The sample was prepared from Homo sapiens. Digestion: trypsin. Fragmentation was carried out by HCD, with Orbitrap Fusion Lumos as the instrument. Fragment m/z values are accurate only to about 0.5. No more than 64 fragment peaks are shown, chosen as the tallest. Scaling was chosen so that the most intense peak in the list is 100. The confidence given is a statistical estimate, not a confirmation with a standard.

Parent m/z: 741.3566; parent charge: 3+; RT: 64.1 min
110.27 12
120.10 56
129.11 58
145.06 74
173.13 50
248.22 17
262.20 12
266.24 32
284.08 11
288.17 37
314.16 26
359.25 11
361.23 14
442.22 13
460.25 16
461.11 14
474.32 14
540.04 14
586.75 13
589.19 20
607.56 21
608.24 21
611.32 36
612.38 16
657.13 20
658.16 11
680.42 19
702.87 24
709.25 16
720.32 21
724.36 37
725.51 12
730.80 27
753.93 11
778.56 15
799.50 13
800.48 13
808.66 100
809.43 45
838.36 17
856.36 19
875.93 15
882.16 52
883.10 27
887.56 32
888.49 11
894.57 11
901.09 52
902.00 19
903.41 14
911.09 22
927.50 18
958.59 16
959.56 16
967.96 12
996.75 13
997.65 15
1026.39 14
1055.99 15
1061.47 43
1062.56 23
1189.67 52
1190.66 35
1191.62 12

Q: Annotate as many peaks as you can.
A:
262.20 → y2
361.23 → y3
474.32 → y4
611.32 → y5
724.36 → y6
887.56 → y7
958.59 → y8
1189.67 → y10
702.87 → y12(2+)
808.66 → y14(2+)
882.16 → y15(2+)
967.96 → y17(2+)
173.13 → b2
288.17 → b3
460.25 → b5
799.50 → y14-18(2+)
442.22 → b5-18
589.19 → b6-18
145.06 → a2
1061.47 → y9 or y19(2+)
120.10 → imm. F
612.38 → y5 13C
725.51 → y6 13C
888.49 → y7 13C
1190.66 → y10 13C

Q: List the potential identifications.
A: TADGDFPDTIQCAYIHLVSR
Confidence in the match: confident

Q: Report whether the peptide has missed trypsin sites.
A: Zero missed sites.

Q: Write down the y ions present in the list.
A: y2, y3, y4, y5, y6, y7, y8, y10, y12, y14, y15 and y17.

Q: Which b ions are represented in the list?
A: b2, b3 and b5.

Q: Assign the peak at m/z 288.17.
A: At m/z 288.17 the ion is b3, which denotes the first 3 residues (TAD), charge 1+.